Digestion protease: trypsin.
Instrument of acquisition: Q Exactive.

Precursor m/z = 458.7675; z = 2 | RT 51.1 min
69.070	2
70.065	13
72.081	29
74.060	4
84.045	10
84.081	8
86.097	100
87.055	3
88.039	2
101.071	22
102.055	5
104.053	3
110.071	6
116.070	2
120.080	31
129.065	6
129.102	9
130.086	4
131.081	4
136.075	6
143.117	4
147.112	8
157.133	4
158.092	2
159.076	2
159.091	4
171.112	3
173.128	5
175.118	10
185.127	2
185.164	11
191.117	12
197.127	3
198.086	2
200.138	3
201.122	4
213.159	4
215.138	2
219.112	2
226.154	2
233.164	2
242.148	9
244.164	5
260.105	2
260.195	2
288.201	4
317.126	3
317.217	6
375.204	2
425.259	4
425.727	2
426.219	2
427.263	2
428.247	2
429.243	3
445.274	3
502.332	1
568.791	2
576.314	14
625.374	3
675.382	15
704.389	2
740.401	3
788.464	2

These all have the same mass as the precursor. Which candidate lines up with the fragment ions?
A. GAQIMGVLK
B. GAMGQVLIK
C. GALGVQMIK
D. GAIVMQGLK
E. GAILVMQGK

D - GAIVMQGLK. Matched fragment ions of the b and y series: 4 for A, 6 for B, 6 for C, 9 for D and 5 for E.

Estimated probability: 99%
Peaks accounted for: 72.081 -> Imm-V | 84.045 -> Imm-Q-NH3 | 84.081 -> Imm-K-NH3 | 86.097 -> Imm-L/I | 101.071 -> a2 | 104.053 -> Imm-M | 129.065 -> b2 | 129.102 -> y1-H2O | 130.086 -> y1-NH3 | 143.117 -> GL-CO internal | 147.112 -> y1 | 157.133 -> AI-CO internal | 171.112 -> GL internal | 185.127 -> AI internal | 185.164 -> IV-CO internal | 213.159 -> IV internal | 242.148 -> b3 | 260.105 -> MQ internal | 260.195 -> y2 | 317.126 -> MQG internal | 317.217 -> y3 | 427.263 -> y4-H2O | 428.247 -> y4-NH3 | 445.274 -> y4 | 576.314 -> y5 | 675.382 -> y6 | 788.464 -> y7